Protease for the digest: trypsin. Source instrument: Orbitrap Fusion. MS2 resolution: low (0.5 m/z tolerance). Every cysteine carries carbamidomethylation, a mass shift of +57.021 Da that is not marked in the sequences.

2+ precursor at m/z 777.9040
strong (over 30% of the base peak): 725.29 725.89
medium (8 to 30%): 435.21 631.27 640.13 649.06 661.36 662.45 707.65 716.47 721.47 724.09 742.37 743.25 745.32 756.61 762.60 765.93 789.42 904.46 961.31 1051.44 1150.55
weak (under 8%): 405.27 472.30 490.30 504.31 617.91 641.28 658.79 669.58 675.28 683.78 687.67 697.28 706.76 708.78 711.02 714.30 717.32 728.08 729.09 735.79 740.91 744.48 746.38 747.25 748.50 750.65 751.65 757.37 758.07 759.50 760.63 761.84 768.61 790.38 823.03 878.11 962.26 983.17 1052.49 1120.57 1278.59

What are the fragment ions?
435.21 y3 | 661.36 y5 | 789.42 y6 | 904.46 y7 | 1051.44 y8 | 1150.55 y9 | 1278.59 y10 | 640.13 y10 2+ | 721.47 y11 2+ | 405.27 b3 | 504.31 b4 | 1120.57 b9 | 662.45 y5 iso1 | 790.38 y6 iso1 | 1052.49 y8 iso1

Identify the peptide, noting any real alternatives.
LYQVFDKPEPYR
Certainty: confident, 99%

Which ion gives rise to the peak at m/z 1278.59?
The m/z 1278.59 peak is y10, meaning the last 10 residues (QVFDKPEPYR), charge 1+.

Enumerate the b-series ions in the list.
b3, b4 and b9.

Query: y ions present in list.
y3, y5, y6, y7, y8, y9, y10 and y11.